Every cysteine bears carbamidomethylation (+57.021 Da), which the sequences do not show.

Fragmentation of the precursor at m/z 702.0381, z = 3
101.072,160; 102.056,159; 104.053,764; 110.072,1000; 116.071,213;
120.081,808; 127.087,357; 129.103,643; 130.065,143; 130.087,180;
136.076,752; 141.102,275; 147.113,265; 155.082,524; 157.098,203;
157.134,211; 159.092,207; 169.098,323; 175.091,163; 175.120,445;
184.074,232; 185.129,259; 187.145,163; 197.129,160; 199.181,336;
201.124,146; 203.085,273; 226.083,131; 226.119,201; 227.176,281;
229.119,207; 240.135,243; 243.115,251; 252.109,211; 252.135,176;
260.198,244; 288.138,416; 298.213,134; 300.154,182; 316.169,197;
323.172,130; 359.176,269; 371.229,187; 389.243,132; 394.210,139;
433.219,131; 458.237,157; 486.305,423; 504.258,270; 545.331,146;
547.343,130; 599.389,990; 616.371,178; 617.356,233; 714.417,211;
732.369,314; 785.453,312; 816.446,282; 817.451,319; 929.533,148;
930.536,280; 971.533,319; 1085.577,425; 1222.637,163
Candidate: PGPAALDIFHNWADLPITR (prob. 99%)
Elemental formula: C98H146N26O26 | Error: +1.1 ppm
Labelled peaks: 175.120 -> y1, 486.305 -> y4, 599.389 -> y5, 714.417 -> y6, 785.453 -> y7, 971.533 -> y8, 1085.577 -> y9, 1222.637 -> y10, 155.082 -> b2, 252.135 -> b3, 323.172 -> b4, 394.210 -> b5, 127.087 -> a2, 226.119 -> internal-GPA, 240.135 -> internal-PAA, 300.154 -> internal-ALD, 110.072 -> imm. H, 120.081 -> imm. F, 159.092 -> imm. W

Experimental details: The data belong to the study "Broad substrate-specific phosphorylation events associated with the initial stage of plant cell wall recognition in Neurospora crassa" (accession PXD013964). The biological material was derived from Neurospora crassa. The sample: strain: FGSC 2489; genotype: wild type; medium: Vogel's salts, pre-grown on 2% sucrose; treatment: D-galacturonic acid + L-rhamnose; dose: 1 mM each; time: 2 minute. Enzyme: trypsin. Mass spectrometer: Q Exactive.